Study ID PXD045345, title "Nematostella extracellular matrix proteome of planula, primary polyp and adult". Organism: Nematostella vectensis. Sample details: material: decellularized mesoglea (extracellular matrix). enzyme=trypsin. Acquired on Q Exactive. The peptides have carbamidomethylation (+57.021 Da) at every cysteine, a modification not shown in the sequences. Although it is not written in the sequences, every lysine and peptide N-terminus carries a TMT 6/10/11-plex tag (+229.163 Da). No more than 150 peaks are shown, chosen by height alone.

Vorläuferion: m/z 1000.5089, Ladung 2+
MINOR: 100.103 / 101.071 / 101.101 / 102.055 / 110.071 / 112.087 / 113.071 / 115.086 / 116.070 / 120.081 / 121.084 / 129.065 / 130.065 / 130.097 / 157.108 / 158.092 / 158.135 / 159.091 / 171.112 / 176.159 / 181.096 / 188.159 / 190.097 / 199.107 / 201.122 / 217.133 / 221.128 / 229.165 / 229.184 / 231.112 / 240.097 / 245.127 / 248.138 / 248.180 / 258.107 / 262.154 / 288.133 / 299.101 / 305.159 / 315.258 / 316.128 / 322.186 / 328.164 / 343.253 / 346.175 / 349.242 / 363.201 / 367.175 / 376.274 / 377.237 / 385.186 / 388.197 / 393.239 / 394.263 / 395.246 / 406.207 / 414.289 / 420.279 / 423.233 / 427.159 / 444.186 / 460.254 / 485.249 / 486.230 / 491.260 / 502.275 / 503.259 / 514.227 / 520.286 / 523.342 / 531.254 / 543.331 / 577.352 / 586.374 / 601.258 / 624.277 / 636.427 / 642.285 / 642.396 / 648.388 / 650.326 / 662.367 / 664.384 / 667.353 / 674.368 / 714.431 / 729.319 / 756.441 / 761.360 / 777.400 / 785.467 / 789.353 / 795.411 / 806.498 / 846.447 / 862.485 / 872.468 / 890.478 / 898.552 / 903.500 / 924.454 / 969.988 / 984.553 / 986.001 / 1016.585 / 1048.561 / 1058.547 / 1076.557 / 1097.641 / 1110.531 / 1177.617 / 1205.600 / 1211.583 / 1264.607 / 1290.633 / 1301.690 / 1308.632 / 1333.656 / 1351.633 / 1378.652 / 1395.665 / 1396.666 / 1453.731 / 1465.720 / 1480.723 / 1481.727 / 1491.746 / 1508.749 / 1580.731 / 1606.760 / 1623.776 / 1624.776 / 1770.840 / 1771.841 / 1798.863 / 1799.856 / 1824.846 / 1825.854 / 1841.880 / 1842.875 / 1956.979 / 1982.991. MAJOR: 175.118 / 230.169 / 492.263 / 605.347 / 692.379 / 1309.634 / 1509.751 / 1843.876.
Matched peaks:
y1 +R	175.118
y2 +F	322.186
y3 +T	423.233
y4 +P	520.286
y5 +F	667.353
y6 +Q	795.411
y7 +E	924.454
y8 +W	1110.531
y9 +T	1211.583
y10 +P	1308.632
y11 +S	1395.665
y12 +I	1508.749
y13 +D	1623.776
b1 +F	377.237
b2 +D	492.263
b3 +I	605.347
b4 +S	692.379
b6 +PT	890.478
b7 +W	1076.557
b8 +E	1205.600
b9 +Q	1333.656
b10 +F	1480.723
y1-H2O	157.108
y1-NH3	158.092
y2-NH3	305.159
y3-NH3	406.207
y4-H2O	502.275
y4-NH3	503.259
y5-NH3	650.326
y6-H2O	777.400
y13-NH3	1606.760
b4-H2O	674.368
b6-H2O	872.468
b7-H2O	1058.547
a1	349.242
a3	577.352
a4	664.384
a6	862.485
a7	1048.561
internal PT-CO	171.112
internal PT-H2O	181.096
internal PT	199.107
internal IS	201.122
internal FP-CO	217.133
internal EQ-H2O	240.097
internal FP	245.127
internal EQ	258.107
internal TW	288.133
internal WE	316.128
internal FPT-H2O	328.164
internal FPT	346.175
internal PTW-H2O	367.175
internal PTW	385.186
internal WEQ	444.186
internal PTWE	514.227
internal PTWEQ	642.285
internal PTWEQF	789.353
immonium Q	101.071
immonium E	102.055
immonium R-NH3	112.087
immonium F	120.081
immonium W	159.091
intact tag	230.169
immonium F isotope	121.084
Match: FDISPTWEQFPTFR (99%)
Mods: only the fixed ones; Molecular formula: C93[13C]4H135N20[15N]O25; Precursor error: -0.5 ppm; Cleavages seen: 13 of 13; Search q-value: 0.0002; Observed mass: 1999.003 Da; Order not fixed by the main ion series: none